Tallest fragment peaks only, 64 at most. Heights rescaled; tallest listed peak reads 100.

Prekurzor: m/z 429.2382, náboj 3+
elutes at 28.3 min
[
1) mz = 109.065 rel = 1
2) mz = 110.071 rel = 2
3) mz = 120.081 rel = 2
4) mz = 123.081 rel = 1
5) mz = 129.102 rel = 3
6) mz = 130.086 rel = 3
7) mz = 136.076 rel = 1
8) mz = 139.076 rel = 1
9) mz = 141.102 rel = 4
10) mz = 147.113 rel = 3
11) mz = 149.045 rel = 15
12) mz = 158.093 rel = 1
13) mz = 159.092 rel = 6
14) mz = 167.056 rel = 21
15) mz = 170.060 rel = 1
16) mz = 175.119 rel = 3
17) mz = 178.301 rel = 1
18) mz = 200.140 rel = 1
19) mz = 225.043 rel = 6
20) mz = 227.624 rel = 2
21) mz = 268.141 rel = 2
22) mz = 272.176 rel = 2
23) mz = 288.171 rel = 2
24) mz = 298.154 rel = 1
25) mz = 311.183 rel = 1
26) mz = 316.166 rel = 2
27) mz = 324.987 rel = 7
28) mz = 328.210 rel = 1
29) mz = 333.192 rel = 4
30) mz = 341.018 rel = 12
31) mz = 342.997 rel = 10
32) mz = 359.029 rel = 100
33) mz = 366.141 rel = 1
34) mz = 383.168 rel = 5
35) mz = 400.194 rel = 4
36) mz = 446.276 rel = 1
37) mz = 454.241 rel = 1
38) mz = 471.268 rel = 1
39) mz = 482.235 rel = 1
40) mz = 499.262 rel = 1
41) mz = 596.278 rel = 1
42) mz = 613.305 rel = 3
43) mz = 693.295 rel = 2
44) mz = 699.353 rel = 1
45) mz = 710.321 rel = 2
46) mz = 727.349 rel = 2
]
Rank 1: QRDVNNILWK
Estimated confidence: confident, 99%
Mods: none; Formula: C57H92N18O16; Mass error: -0.9 ppm; Matched intensity: 18%; Bonds covered: 7 of 9; Species: Scylla paramamosain; Precursor neutral mass: 1284.693 Da
Identified fragments: 129.102 y1-H2O, 130.086 y1-NH3, 147.113 y1, 159.092 W immonium, 268.141 b2-NH3, 298.154 b5-H2O++, 316.166 y2-NH3, 333.192 y2, 383.168 b3-NH3, 400.194 b3, 446.276 y3, 471.268 a4, 482.235 b4-NH3, 499.262 b4, 596.278 b5-NH3, 613.305 b5, 699.353 a6, 710.321 b6-NH3, 727.349 b6

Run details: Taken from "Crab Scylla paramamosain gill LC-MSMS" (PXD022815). The sample was sourced from Scylla paramamosain. Enzyme used for proteolysis: trypsin. Instrument used: Orbitrap Fusion Lumos. Fragmentation used: HCD.